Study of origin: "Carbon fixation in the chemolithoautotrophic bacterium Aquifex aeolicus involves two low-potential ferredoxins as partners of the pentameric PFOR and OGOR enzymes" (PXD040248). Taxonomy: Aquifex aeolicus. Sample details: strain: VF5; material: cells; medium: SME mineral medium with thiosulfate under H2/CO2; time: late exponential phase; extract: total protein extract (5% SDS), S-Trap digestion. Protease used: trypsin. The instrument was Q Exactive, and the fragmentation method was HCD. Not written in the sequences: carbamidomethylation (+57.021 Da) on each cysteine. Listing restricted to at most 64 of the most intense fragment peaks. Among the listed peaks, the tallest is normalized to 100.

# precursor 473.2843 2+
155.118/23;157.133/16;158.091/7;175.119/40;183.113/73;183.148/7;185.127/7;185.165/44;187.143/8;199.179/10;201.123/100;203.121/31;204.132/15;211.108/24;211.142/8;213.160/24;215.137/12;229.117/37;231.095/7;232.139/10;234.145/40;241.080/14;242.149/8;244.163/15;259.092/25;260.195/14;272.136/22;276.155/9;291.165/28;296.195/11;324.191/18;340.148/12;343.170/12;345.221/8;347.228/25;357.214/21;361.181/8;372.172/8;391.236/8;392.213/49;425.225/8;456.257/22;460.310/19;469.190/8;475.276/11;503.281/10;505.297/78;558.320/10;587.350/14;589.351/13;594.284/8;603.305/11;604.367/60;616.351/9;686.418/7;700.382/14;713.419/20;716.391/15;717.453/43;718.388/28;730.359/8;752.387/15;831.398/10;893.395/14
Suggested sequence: EVIVITSGK
ID confidence: near certain
PTMs: none | Chemical formula: C42H76N10O14 | Calculated monoisotopic mass: 944.5542 Da | Matched intensity: 35% | Backbone bonds with an ion: 6 of 8 | Peptide ends: one end was not made by the enzyme
Interpreted peaks: 201.123 -> a(2), 505.297 -> y(5), 604.367 -> y(6), 392.213 -> y(4), 717.453 -> y(7), 229.117 -> b(2), 291.165 -> y(3), 211.108 -> b(2)-H2O, 324.191 -> b(3)-H2O, 204.132 -> y(2), 587.350 -> y(6)-NH3